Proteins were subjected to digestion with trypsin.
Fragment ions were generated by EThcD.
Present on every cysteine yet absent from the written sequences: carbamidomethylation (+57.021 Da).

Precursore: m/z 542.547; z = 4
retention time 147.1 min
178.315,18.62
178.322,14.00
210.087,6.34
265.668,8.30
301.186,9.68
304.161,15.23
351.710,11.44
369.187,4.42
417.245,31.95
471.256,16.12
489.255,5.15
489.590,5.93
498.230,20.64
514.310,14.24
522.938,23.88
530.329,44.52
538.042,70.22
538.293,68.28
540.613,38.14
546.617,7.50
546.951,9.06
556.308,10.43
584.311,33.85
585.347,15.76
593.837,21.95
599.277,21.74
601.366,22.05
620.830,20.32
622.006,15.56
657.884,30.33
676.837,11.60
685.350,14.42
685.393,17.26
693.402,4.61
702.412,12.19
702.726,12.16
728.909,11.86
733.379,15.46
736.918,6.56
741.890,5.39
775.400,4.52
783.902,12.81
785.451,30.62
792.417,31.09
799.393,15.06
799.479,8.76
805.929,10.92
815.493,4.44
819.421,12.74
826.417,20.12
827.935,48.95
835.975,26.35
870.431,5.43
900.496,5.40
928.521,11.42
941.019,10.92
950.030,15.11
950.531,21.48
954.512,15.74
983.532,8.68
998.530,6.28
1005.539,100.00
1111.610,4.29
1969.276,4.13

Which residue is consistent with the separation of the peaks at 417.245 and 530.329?
A residue mass of 113.084, that of leucine or isoleucine (L/I), matches the observed gap of 113.084.

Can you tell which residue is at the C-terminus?
Arginine, symbol R.

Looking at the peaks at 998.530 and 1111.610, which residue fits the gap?
Gap 113.080: leucine or isoleucine (L/I), residue mass 113.084.

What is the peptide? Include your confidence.
HDVETLSAKLEELTALLER
Assignment confidence: 0.99

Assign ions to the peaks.
304.161: y2, 417.245: y3, 530.329: y4, 265.668: y4++, 601.366: y5, 301.186: y5++, 702.412: y6, 351.710: y6++, 815.493: y7, 593.837: y10++, 657.884: y11++, 693.402: y12++, 736.918: y13++, 514.310: z4, 585.347: z5, 799.479: z7, 928.521: z8, 685.393: z12++, 728.909: z13++, 785.451: z14++, 835.975: z15++, 900.496: z16++, 950.030: z17++, 676.837: b12++, 733.379: b13++, 489.255: b13+++, 783.902: b14++, 522.938: b14+++, 819.421: b15++, 546.617: b15+++, 584.311: b16+++, 622.006: b17+++, 369.187: c3, 498.230: c4, 599.277: c5, 799.393: c7, 870.431: c8, 998.530: c9, 1111.610: c10, 556.308: c10++, 620.830: c11++, 685.350: c12++, 741.890: c13++, 792.417: c14++, 827.935: c15++, 941.019: c17++, 1005.539: c18++, 538.042: prec-H2O++++, 538.293: prec-NH3++++, 489.590: b13+++ 13C, 546.951: b15+++ 13C, 950.531: z17++ 13C

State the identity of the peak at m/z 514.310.
That's z4 at m/z 514.310, in other words the last 4 residues (LLER), charge 1+.

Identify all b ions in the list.
b12, b13, b14, b15, b16 and b17.

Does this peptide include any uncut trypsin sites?
Yes, 1; the enzyme did not cut after K9.